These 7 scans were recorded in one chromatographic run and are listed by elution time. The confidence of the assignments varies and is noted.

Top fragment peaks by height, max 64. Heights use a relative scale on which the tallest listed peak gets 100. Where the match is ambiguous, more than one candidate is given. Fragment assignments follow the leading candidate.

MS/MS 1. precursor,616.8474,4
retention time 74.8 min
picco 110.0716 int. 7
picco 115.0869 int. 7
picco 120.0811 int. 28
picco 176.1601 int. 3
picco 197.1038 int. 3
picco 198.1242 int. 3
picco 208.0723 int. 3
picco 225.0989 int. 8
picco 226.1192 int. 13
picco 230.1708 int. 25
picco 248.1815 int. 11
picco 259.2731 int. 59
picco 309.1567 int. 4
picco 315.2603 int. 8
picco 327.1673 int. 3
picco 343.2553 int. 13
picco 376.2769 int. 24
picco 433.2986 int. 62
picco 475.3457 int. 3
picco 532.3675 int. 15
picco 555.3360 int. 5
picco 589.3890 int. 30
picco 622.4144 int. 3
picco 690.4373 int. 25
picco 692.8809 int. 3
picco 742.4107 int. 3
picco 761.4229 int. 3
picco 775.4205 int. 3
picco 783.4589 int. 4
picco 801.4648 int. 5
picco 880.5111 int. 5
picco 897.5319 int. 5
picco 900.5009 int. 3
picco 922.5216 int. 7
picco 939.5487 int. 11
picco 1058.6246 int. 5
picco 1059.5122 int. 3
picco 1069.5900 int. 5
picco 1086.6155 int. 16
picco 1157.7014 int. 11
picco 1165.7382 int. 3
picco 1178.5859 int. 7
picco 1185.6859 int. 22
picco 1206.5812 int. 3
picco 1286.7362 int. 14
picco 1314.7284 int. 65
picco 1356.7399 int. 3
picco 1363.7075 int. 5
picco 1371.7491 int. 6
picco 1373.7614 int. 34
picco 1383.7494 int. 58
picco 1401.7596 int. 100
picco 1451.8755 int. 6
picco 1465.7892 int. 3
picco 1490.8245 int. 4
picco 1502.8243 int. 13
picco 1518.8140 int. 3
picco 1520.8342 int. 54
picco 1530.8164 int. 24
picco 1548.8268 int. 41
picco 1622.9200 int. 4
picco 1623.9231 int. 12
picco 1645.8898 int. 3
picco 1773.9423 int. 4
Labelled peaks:
m/z 376.2769: y1
m/z 433.2986: y2
m/z 532.3675: y3
m/z 589.3890: y4
m/z 690.4373: y5
m/z 343.2553: b1
m/z 555.3360: b3
m/z 939.5487: b6
m/z 1086.6155: b7
m/z 1185.6859: b8
m/z 1314.7284: b9
m/z 1401.7596: b10
m/z 1548.8268: b11
m/z 1645.8898: b12
m/z 1773.9423: b13
m/z 801.4648: y6-NH3
m/z 897.5319: y7-H2O
m/z 922.5216: b6-NH3
m/z 1069.5900: b7-NH3
m/z 1383.7494: b10-H2O
m/z 1530.8164: b11-H2O
m/z 315.2603: a1
m/z 1058.6246: a7
m/z 1286.7362: a9
m/z 1373.7614: a10
m/z 1520.8342: a11
m/z 198.1242: internal PQ-CO
m/z 226.1192: internal PQ
m/z 309.1567: internal PQT-H2O
m/z 327.1673: internal PQT
m/z 120.0811: imm F
m/z 230.1708: intact tag
Best candidate: [TMT6plex]-IPDRVEFVESFPQTGVGK[TMT6plex] selected as M+1, secure, 99%

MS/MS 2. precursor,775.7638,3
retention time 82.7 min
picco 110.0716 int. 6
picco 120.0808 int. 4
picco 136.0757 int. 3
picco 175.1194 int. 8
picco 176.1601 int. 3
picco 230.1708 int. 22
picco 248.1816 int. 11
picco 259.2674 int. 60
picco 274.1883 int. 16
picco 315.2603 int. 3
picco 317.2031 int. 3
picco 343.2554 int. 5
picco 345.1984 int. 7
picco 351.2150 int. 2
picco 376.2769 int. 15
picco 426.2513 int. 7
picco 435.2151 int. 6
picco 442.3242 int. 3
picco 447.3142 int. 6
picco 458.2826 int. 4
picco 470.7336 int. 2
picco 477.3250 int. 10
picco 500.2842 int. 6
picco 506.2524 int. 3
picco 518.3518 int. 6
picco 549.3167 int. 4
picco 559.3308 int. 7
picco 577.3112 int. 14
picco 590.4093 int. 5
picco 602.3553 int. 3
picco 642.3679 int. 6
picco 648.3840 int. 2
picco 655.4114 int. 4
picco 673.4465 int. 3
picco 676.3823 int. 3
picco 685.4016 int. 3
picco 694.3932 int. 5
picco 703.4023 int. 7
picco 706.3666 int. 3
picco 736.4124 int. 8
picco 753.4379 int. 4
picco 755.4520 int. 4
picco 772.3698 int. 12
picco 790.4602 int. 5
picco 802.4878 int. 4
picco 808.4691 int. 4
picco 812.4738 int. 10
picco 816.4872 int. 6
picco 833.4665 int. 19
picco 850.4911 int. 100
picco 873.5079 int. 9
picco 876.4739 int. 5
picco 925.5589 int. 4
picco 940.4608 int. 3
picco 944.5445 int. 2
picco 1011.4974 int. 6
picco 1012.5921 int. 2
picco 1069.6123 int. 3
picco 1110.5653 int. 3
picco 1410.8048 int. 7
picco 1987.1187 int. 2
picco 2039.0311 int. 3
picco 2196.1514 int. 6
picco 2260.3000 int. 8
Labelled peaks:
m/z 175.1194: y1
m/z 274.1883: y2
m/z 500.2842: y4
m/z 753.4379: y6
m/z 850.4911: y7
m/z 345.1984: b1
m/z 458.2826: b2
m/z 559.3308: b3
m/z 706.3666: b4
m/z 876.4739: b6
m/z 736.4124: y6-NH3
m/z 833.4665: y7-NH3
m/z 642.3679: b4-CH4SO
m/z 755.4520: b5-CH4SO
m/z 812.4738: b6-CH4SO
m/z 925.5589: b7-CH4SO
m/z 1012.5921: b8-CH4SO
m/z 1069.6123: b9-CH4SO
m/z 1410.8048: b12-CH4SO
m/z 1987.1187: b17-CH4SO
m/z 317.2031: a1
m/z 351.2150: internal PPR
m/z 577.3112: internal PPRPE
m/z 676.3823: internal PPRPEV
m/z 230.1708: intact tag
Best candidate: [TMT6plex]-DLTM[Oxidation]LGLSGIIDPPRPEVR selected as M+1, secure, 99%

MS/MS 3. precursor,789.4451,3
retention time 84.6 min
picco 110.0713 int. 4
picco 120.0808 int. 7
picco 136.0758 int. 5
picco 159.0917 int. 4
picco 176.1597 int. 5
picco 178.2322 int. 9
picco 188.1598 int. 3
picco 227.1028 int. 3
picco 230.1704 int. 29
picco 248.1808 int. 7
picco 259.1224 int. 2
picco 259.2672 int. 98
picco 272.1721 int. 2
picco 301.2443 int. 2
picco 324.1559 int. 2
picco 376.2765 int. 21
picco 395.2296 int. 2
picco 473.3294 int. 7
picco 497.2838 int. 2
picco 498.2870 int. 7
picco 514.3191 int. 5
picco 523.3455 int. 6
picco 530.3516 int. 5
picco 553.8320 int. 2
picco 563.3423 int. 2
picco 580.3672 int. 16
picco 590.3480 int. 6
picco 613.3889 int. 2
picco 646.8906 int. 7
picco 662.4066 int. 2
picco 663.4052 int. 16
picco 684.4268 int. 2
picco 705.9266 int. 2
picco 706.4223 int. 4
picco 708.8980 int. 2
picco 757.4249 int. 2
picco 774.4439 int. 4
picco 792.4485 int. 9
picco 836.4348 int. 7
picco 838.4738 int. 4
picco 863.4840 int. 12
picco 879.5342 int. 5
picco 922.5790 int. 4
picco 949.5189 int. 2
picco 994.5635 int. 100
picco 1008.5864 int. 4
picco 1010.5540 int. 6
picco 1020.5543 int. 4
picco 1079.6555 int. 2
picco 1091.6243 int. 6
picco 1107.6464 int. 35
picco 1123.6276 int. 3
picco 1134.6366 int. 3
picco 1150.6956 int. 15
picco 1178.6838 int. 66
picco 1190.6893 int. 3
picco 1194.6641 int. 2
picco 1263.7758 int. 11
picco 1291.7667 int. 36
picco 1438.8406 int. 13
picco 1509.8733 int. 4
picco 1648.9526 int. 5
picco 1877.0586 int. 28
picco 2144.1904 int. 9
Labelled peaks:
m/z 376.2765: y1
m/z 523.3455: y2
m/z 580.3672: y3
m/z 879.5342: b3
m/z 994.5635: b4
m/z 1107.6464: b5
m/z 1178.6838: b6
m/z 1291.7667: b7
m/z 1438.8406: b8
m/z 1509.8733: b9
m/z 563.3423: y3-NH3
m/z 663.4052: y4-CH4SO
m/z 792.4485: y5-CH4SO
m/z 863.4840: y6-CH4SO
m/z 1010.5540: y7-CH4SO
m/z 1079.6555: a5
m/z 1150.6956: a6
m/z 1263.7758: a7
m/z 120.0808: imm F
m/z 136.0758: imm Y
m/z 230.1704: intact tag
Best candidate: [TMT6plex]-YK[TMT6plex]EDIALFAEM[Oxidation]GFK[TMT6plex] selected as M+1, secure, 99%

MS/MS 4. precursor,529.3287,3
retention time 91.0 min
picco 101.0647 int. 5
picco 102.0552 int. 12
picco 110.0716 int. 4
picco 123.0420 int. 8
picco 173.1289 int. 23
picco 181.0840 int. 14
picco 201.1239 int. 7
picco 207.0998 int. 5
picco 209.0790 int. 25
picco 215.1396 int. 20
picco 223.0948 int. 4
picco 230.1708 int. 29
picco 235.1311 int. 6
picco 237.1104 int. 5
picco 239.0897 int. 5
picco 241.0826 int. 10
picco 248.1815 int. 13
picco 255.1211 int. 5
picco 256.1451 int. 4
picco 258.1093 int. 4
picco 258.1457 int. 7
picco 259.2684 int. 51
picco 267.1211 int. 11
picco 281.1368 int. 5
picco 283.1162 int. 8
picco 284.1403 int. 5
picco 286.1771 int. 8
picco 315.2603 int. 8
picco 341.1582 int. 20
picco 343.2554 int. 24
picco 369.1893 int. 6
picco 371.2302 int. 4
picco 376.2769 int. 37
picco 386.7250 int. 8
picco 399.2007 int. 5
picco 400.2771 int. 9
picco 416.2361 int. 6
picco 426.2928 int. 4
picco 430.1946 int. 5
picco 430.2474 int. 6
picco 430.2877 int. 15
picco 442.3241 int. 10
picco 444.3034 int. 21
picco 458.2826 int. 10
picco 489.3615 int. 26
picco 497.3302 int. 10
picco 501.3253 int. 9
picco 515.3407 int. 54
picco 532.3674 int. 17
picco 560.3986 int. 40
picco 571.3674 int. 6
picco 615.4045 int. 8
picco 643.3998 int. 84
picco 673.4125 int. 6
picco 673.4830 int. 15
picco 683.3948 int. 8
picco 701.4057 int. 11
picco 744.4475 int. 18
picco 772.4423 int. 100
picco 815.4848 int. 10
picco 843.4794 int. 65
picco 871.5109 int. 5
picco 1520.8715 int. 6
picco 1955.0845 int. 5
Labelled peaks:
m/z 376.2769: y1
m/z 489.3615: y2
m/z 560.3986: y3
m/z 673.4830: y4
m/z 201.1239: b2
m/z 258.1457: b3
m/z 371.2302: b4
m/z 173.1289: a2
m/z 230.1708: intact tag
Best candidate: SIGLISDNLLALK[TMT6plex], secure, 99%

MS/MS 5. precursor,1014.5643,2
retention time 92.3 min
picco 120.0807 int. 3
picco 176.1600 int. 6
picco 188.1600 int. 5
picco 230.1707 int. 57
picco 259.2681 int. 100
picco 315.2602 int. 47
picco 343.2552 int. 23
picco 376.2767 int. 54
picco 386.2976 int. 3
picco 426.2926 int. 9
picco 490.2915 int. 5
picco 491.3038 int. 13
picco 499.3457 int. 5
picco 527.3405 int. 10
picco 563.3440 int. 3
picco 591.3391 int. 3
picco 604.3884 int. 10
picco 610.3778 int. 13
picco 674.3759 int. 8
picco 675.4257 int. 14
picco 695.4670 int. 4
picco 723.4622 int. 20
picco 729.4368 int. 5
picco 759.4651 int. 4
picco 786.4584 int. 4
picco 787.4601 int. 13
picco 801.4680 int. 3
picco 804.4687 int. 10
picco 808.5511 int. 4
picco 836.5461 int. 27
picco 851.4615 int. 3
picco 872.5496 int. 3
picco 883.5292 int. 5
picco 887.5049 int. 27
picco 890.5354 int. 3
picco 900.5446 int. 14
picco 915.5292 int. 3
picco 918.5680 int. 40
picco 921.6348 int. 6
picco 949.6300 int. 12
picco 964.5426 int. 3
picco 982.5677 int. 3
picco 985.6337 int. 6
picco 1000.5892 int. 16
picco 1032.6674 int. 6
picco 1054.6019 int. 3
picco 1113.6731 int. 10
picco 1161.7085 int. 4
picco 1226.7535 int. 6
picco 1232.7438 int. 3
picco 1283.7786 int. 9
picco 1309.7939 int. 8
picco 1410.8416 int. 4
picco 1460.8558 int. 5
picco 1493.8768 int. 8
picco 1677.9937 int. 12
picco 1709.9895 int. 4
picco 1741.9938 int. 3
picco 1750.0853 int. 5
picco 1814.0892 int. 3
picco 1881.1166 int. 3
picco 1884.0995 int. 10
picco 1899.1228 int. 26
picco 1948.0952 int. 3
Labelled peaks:
m/z 376.2767: y1
m/z 491.3038: y2
m/z 604.3884: y3
m/z 675.4257: y4
m/z 804.4687: y5
m/z 343.2552: b1
m/z 851.4615: b5
m/z 964.5426: b6
m/z 786.4584: y5-H2O
m/z 887.5049: y6-CH4SO
m/z 1000.5892: y7-CH4SO
m/z 1113.6731: y8-CH4SO
m/z 1226.7535: y9-CH4SO
m/z 315.2602: a1
m/z 982.5677: precursor-CH4SO++
m/z 230.1707: intact tag
Best candidate: [TMT6plex]-IMTM[Dioxidation]LLIM[Oxidation]EALDK[TMT6plex], uncertain, 60% / [TMT6plex]-IM[Dioxidation]TMLLIM[Oxidation]EALDK[TMT6plex], outside chance, 30%

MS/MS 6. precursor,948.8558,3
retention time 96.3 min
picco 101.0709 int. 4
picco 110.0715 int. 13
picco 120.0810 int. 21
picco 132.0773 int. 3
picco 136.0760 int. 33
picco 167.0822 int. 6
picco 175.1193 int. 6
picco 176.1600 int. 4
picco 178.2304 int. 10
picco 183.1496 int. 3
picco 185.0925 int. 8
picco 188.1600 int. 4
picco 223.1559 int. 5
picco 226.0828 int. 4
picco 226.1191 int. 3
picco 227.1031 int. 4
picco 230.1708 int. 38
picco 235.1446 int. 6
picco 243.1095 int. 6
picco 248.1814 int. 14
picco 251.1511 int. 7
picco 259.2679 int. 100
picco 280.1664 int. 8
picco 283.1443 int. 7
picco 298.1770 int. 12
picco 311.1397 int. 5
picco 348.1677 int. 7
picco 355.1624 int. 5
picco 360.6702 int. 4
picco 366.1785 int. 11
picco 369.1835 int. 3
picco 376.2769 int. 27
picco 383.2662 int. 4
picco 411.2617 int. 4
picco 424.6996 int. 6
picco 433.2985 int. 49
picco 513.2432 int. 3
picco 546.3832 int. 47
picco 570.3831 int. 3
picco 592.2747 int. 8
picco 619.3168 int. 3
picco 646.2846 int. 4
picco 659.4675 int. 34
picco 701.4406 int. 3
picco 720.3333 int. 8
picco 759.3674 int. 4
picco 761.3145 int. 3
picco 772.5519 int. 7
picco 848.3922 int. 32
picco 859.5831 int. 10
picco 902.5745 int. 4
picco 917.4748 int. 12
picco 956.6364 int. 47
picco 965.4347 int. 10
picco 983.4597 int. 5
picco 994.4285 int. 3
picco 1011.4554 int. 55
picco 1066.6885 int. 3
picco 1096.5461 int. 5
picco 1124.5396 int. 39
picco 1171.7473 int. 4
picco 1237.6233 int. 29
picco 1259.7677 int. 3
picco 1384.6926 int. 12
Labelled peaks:
m/z 376.2769: y1
m/z 433.2985: y2
m/z 546.3832: y3
m/z 659.4675: y4
m/z 772.5519: y5
m/z 859.5831: y6
m/z 956.6364: y7
m/z 251.1511: b2
m/z 366.1785: b3
m/z 592.2747: b5
m/z 720.3333: b6
m/z 360.6702: b6++
m/z 848.3922: b7
m/z 424.6996: b7++
m/z 1011.4554: b8
m/z 1124.5396: b9
m/z 1237.6233: b10
m/z 619.3168: b10++
m/z 1384.6926: b11
m/z 1066.6885: y8-H2O
m/z 348.1677: b3-H2O
m/z 994.4285: b8-NH3
m/z 223.1559: a2
m/z 983.4597: a8
m/z 1096.5461: a9
m/z 167.0822: internal PS-H2O
m/z 185.0925: internal PS
m/z 226.1191: internal QP
m/z 227.1031: internal PE
m/z 243.1095: internal NQ
m/z 280.1664: internal PSI-H2O
m/z 283.1443: internal FY-CO
m/z 298.1770: internal PSI
m/z 311.1397: internal FY
m/z 355.1624: internal PEQ
m/z 411.2617: internal PSII
m/z 646.2846: internal PEQQY
m/z 759.3674: internal PEQQYL
m/z 101.0709: imm Q
m/z 110.0715: imm H
m/z 120.0810: imm F
m/z 136.0760: imm Y
m/z 230.1708: intact tag
Best candidate: HLDPEQQYLLFYVNQPSIIIGK[TMT6plex], secure, 99%

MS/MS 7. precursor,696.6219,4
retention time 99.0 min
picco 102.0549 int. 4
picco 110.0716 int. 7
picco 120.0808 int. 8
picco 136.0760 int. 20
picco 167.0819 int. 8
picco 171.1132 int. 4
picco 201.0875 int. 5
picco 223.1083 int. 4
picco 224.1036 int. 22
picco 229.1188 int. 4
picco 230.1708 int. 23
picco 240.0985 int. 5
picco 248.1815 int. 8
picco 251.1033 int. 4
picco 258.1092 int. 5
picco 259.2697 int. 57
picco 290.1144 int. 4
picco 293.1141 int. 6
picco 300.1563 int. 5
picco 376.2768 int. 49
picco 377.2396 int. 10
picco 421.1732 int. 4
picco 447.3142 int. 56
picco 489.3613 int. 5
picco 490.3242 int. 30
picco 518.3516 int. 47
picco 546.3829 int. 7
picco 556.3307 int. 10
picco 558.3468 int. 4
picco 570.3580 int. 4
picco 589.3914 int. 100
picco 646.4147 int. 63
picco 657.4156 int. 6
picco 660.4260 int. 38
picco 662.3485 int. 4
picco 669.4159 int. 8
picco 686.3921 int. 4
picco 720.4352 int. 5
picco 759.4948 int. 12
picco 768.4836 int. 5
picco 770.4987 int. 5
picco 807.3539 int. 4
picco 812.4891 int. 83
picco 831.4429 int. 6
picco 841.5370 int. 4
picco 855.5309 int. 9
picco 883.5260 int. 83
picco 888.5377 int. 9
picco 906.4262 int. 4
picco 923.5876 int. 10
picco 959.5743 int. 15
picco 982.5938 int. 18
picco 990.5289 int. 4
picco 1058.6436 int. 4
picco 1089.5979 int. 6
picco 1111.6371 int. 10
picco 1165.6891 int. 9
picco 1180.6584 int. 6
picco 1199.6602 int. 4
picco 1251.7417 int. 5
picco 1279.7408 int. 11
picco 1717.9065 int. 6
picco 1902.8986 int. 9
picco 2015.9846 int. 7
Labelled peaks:
m/z 376.2768: y1
m/z 447.3142: y2
m/z 518.3516: y3
m/z 660.4260: y5
m/z 759.4948: y6
m/z 888.5377: y7
m/z 959.5743: y8
m/z 1058.6436: y9
m/z 377.2396: b1
m/z 490.3242: b2
m/z 589.3914: b3
m/z 646.4147: b4
m/z 990.5289: b7
m/z 1089.5979: b8
m/z 171.1132: internal AV
m/z 201.0875: internal AE
m/z 223.1083: internal SY-CO
m/z 229.1188: internal VE
m/z 240.0985: internal EQ-H2O
m/z 251.1033: internal SY
m/z 258.1092: internal EQ
m/z 293.1141: internal YE
m/z 300.1563: internal AVE
m/z 421.1732: internal YEQ
m/z 102.0549: imm E
m/z 120.0808: imm F
m/z 136.0760: imm Y
m/z 230.1708: intact tag
Best candidate: [TMT6plex]-FIVGP[Oxidation]C[Carbamidomethyl]AVESYEQVAEVAAAAK[TMT6plex], favoured, 75%

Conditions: The origin of the sample is Bacillus subtilis PY79. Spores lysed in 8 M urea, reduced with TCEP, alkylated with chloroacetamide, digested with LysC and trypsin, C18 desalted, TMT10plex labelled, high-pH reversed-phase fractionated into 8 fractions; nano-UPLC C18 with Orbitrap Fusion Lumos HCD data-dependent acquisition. Recorded for this sample: strain: PY79; material: mature spores; extract: high pH reversed-phase peptide fraction; fraction: 5. Digestion protease: trypsin.